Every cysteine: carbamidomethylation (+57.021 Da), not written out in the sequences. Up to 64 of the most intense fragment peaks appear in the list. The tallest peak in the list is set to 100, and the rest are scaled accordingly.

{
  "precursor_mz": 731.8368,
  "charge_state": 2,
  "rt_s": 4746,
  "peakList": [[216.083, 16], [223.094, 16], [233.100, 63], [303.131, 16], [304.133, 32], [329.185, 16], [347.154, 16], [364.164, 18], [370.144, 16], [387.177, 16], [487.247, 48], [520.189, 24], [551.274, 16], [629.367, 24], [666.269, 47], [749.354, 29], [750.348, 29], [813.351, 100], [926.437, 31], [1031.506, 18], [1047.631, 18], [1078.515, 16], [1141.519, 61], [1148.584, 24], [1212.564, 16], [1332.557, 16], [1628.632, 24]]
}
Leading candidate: YSASQLFDM(+15.99)QEK
Reliability: good, 90%
Other candidates: none close
Molecular formula: C63H95N15O23S
Error: +9.9 ppm
Share of listed intensity explained: 43%
Bond coverage: 5 of 11
Protein: Replication timing regulatory factor 1 S homeolog (rif1.S, I6N3H5)
Position in protein: 2291-2302
Protein's organism: Xenopus laevis
Precursor neutral mass: 1461.659 Da
Residues the ladder does not order: Y1-S2, S4-Q5, D8-K12
Assigned peaks: 304.13 b3-18 | 329.19 SQL internal | 666.27 y5 | 749.35 y6-64 | 813.35 y6 | 926.44 y7 | 1141.52 y9 | 1212.56 y10

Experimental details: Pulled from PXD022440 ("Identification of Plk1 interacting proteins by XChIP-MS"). Derived from Xenopus laevis. Sample details: material: chromatin immunoprecipitate from sperm nuclei replicated in egg extract; extract: formaldehyde cross-linked chromatin immunoprecipitation, in-gel tryptic digest. Protease: trypsin. Instrument = TripleTOF 4600.